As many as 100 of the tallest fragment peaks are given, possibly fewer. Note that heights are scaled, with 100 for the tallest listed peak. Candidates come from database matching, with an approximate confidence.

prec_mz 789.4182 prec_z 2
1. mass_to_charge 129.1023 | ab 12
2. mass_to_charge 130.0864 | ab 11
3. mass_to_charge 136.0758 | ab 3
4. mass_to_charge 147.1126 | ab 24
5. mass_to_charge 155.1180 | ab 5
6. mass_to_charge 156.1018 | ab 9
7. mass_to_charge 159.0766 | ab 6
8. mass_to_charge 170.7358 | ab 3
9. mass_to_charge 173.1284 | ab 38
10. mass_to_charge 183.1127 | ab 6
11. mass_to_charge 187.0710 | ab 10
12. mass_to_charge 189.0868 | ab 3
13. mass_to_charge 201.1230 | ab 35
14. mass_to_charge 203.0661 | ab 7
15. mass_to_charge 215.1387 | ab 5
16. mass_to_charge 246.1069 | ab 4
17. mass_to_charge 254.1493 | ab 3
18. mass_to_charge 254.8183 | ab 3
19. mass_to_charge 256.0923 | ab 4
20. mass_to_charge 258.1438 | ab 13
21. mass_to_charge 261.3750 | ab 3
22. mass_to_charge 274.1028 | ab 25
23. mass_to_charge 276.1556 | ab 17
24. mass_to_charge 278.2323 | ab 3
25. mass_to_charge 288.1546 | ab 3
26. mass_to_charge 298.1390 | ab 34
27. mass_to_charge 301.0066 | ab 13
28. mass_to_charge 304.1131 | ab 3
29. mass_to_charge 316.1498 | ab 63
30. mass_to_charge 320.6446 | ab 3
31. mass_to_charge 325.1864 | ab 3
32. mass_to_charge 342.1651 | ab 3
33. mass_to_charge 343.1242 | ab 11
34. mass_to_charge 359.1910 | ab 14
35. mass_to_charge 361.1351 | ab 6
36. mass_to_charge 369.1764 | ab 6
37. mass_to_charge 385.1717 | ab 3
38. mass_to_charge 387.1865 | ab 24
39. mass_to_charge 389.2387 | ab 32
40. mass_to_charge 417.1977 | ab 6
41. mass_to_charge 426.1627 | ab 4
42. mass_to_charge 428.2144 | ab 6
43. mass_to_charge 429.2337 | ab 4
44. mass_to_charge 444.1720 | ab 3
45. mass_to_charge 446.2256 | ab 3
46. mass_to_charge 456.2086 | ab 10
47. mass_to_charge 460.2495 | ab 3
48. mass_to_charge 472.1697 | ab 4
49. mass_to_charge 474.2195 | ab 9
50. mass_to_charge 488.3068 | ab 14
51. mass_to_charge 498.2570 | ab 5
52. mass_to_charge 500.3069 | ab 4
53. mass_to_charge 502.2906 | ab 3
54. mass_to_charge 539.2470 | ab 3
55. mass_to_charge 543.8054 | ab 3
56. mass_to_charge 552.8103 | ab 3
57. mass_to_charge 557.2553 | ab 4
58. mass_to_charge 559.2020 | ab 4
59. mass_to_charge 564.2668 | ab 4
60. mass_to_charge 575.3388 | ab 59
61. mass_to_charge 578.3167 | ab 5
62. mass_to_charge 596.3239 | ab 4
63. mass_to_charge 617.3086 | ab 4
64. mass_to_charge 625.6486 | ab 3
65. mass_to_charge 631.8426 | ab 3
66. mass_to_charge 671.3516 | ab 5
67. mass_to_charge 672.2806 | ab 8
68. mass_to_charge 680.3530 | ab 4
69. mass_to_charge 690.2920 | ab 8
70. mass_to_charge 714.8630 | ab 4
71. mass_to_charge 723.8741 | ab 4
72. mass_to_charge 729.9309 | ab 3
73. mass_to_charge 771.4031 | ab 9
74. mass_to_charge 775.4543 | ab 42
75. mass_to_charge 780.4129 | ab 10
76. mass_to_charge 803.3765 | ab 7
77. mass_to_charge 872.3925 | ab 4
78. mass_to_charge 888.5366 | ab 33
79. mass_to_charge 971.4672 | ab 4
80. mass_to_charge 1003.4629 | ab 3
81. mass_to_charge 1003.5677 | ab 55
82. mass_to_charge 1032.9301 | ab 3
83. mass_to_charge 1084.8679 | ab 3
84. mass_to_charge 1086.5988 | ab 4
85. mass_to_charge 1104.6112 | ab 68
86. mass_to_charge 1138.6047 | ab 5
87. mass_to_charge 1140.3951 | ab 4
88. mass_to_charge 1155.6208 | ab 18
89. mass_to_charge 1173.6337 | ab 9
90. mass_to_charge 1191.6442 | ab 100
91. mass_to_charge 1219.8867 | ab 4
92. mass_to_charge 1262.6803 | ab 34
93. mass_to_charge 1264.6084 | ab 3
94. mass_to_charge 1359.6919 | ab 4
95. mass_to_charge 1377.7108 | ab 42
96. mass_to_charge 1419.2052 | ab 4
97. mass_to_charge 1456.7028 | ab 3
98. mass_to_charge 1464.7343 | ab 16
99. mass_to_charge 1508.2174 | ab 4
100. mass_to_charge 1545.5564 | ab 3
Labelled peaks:
y10	1191.6442
y9	1104.6112
b3	316.1498
y5	575.3388
y8	1003.5677
y6	775.4543
y12	1377.7108
a2	173.1284
b2	201.1230
b3-H2O	298.1390
y11	1262.6803
y7	888.5366
y3	389.2387
int SDA	274.1028
y1	147.1126
b4	387.1865
y2	276.1556
y13	1464.7343
a4	359.1910
y4	488.3068
y2-H2O	258.1438
y1-H2O	129.1023
y1-NH3	130.0864
int DA	187.0710
b5-H2O	456.2086
precursor-H2O++	780.4129
y10-H2O	1173.6337
b5	474.2195
b7	690.2920
b7-H2O	672.2806
int SD	203.0661
b8	803.3765
b2-H2O	183.1127
int AS	159.0766
int SDAS	361.1351
int STDL	417.1977
b4-H2O	369.1764
y12-H2O++	680.3530
y9-H2O	1086.5988
y13-H2O++	723.8741
y10++	596.3239
int DLK(+72.02)	429.2337
y12-H2O	1359.6919
b6-H2O	557.2553
int LK(+72.02)SV	500.3069
int SDA-H2O	256.0923
int ST	189.0868
a5	446.2256
y9++	552.8103
y11++	631.8426
a3	288.1546
y9-H2O++	543.8054
y8++	502.2906
int STD	304.1131
Proposed peptide: LSDASTDLK(+72.02)SVLEK
Posterior probability: 90%
Mods: lactylation on K9 | Molecular formula: C67H116N16O27 | Calculated mass: 1576.8196 Da | Intensity explained: 82% | Bonds covered: 13 of 13 | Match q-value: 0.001 | Observed mass: 1576.822 Da | Cleavage: one end was not made by the enzyme

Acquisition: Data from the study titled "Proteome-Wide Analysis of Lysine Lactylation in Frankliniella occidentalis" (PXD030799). The material is from Frankliniella sp. BIOUG14947-G11. Experimental condition: material: whole insect; extract: anti-lactyllysine immunoaffinity enrichment. The peptides come from proteins digested with trypsin. Spectra were acquired by HCD fragmentation; the instrument was Q Exactive HF.